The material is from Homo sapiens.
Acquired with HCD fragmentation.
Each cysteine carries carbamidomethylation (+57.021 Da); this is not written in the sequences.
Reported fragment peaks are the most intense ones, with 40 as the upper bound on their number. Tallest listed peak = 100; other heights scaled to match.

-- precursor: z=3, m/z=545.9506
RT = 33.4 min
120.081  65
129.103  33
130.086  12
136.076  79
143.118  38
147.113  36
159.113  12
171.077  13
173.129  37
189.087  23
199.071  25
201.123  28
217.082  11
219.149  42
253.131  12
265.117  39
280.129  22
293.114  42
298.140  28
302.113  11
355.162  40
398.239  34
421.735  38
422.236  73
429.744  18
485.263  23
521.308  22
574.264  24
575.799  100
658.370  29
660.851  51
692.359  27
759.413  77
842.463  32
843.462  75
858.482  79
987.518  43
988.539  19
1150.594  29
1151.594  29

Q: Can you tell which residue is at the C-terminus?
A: K = lysine.

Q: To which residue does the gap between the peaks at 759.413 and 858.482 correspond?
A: The spacing of 99.069 matches valine (V), whose residue mass is 99.068.

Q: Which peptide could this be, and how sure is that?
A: ESVGIYEVTHQFVK 99%

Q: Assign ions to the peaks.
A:
| m/z | ion |
|---|---|
| 147.113 | y1 +K |
| 521.308 | y4 +QFV |
| 658.370 | y5 +H |
| 759.413 | y6 +T |
| 858.482 | y7 +V |
| 429.744 | y7(2+) |
| 987.518 | y8 +E |
| 1150.594 | y9 +Y |
| 575.799 | y9(2+) |
| 660.851 | y11(2+) +GI |
| 217.082 | b2 +ES |
| 129.103 | y1-H2O |
| 130.086 | y1-NH3 |
| 485.263 | y8-H2O(2+) |
| 199.071 | b2-H2O |
| 298.140 | b3-H2O |
| 355.162 | b4-H2O |
| 189.087 | a2 |
| 173.129 | int VT-CO |
| 201.123 | int VT |
| 265.117 | int YE-CO |
| 293.114 | int YE |
| 120.081 | Imm-F |
| 136.076 | Imm-Y |
| 1151.594 | y9 iso1 |

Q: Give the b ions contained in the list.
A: b2.

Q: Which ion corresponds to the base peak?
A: m/z 575.799 represents y9(2+), namely the last 9 residues (YEVTHQFVK), charge 2+.

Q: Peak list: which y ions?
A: y1, y4, y5, y6, y7, y8, y9 and y11.

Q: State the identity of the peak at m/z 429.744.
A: m/z 429.744, ion y7(2+), the last 7 residues (VTHQFVK), charge 2+.